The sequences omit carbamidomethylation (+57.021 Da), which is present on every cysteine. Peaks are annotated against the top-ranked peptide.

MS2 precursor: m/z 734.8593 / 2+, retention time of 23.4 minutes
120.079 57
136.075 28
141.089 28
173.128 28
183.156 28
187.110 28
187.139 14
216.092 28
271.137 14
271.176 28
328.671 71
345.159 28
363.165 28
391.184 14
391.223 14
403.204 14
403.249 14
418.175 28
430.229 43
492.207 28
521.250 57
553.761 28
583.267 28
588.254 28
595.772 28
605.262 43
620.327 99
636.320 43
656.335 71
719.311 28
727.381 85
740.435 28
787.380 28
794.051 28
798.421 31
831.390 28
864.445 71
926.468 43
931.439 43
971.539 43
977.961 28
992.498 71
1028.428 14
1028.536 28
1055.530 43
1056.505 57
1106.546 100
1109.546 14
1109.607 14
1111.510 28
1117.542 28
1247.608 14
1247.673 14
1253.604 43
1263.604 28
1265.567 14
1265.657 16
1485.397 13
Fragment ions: 1106.55 y9; 620.33 y5; 864.45 y7; 992.50 y8; 120.08 Imm-F; 521.25 y4; 605.26 b5; 931.44 b8-NH3; 1253.60 y10; 345.16 b3-H2O; 363.17 b3; 831.39 b7-H2O
Shortlist:
1) NTFNQMIVMSQR, probability 0.90
Elemental formula: C61H101N19O19S2
Calculated mass: 1467.6963 Da
Matched intensity: 33%
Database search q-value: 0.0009

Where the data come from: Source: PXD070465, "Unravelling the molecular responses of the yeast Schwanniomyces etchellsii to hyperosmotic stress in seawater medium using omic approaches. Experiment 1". Schwanniomyces etchellsii was grown in freshwater-based (YPD) or seawater-based (SW-YPD) medium and sampled at different growth stages. Proteomes were compared to find molecular features behind its halotolerance. Conditions of this sample: organism: Schwanniomyces etchellsii; strain: CECT 11406; material: yeast cells. Digestion: trypsin. The peptides were measured on TripleTOF 6600+.